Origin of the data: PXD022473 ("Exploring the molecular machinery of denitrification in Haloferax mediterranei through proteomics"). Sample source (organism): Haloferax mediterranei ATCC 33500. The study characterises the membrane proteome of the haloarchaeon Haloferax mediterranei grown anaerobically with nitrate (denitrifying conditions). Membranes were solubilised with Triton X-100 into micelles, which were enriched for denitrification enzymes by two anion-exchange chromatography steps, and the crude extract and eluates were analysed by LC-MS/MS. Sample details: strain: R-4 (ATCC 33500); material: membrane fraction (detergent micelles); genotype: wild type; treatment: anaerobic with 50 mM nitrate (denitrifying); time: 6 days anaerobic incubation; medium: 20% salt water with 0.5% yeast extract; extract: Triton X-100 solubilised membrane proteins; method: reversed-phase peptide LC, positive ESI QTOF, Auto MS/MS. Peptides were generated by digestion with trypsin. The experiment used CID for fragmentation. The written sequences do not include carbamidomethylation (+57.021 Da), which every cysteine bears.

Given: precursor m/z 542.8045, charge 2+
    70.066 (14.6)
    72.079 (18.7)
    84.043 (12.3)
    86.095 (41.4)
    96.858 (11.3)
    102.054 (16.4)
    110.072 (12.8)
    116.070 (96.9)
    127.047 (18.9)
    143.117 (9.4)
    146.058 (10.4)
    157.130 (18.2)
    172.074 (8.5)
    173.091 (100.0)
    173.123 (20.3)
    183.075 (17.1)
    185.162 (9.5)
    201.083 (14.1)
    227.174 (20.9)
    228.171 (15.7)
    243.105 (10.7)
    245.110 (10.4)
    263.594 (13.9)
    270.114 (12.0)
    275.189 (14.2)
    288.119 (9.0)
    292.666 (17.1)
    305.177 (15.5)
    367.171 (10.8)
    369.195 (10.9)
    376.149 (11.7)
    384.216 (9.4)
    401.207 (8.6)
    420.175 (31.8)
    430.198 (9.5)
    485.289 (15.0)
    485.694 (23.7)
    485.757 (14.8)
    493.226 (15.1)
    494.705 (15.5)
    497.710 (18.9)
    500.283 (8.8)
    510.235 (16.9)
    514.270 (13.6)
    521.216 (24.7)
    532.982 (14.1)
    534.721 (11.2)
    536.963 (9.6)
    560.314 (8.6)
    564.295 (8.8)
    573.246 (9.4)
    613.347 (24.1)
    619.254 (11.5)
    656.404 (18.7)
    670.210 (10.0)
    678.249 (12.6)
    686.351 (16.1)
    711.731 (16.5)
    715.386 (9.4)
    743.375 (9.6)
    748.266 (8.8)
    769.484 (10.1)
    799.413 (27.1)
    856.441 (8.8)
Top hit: IITGVEDAIGP (confidence 75%)
Interpreted peaks: 116.07 [y1]; 173.09 [y2]; 227.17 [b2]; 613.35 [b6]; 799.41 [b8]; 70.07 [immonium P]; 72.08 [immonium V]; 84.04 [immonium E-H2O]; 86.10 [immonium L/I]; 102.05 [immonium E]